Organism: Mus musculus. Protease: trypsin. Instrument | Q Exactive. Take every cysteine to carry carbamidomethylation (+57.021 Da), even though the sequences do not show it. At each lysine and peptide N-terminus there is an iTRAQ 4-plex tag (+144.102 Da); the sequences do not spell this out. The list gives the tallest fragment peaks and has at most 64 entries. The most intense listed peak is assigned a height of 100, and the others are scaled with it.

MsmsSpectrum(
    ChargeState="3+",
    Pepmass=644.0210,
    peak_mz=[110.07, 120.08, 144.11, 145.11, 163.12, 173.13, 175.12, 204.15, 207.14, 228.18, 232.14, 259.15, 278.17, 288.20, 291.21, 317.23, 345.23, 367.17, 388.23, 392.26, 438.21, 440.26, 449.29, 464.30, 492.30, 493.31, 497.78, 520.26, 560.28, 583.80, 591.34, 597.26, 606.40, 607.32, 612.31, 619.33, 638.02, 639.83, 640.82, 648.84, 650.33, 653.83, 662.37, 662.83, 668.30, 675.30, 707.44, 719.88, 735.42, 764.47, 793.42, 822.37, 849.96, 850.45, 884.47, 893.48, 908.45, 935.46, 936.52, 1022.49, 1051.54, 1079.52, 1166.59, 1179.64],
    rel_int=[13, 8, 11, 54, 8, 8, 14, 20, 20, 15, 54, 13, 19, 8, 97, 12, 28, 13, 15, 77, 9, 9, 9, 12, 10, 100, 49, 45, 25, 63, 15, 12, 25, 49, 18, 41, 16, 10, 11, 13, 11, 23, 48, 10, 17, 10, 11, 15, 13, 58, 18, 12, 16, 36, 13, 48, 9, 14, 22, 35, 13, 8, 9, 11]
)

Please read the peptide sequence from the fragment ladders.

For the precursor at m/z 644.0210 in charge state 3+, the neutral mass is 1929.041 Da.

The y series goes from the C-terminus, and its starting value is water plus a proton (19.018):
y1 291.21: +272.19 = K(+144.10)
y2 392.26: +101.05 = T
y3 493.31: +101.05 = T
y4 606.40: +113.09 = L/I
y5 707.44: +101.04 = T
y6 764.47: +57.03 = G
y? 1051.54: +287.07 = an unresolved gap
Gap between the last y ion and the whole peptide (MH+): 878.51 = an unresolved gap

b ions in order from the N-terminus, measured from a proton (1.007):
b1 232.14: +231.13 = S with the terminal +144.10
b2 345.23: +113.09 = L/I
b3 492.30: +147.07 = F
b4 607.32: +115.02 = D
b? 1166.59: +559.27 = an unresolved gap

Across the two ladders, b 607.32 to the complement of y 1051.54: 272.20 = K(+144.10)

These singly charged ions give only part of the sequence: SLFDK[gap 287.07]GTLTTK. Mass does not tell L from I, so L stands for either.

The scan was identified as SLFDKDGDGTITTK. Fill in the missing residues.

287.07 Da is DGD, whose residues add up to 287.075.
Its calculated mass is 1929.042 Da, and the precursor gives 1929.041.

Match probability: 99%
What each peak is:
ion	m/z
y3+	493.31
y1+	291.21
y2+	392.26
b8++	583.80
y6+	764.47
whole tag	145.11
b1+	232.14
b6++	497.78
b4+	607.32
y10++	662.37
b2+	345.23
y4+	606.40
internal DKDG	560.28
b10-H2O++	653.83
a1+	204.15
y12++	793.42
b9++	612.31
parent-H2O+++	638.02
y13++	849.96
internal DK	388.23
y11++	719.88
y9+	1051.54
a2+	317.23
a3+	464.30
y5+	707.44
internal FDKD	650.33
b10++	662.83
b3+	492.30
b5++	440.26
b8+	1166.59
immonium F	120.08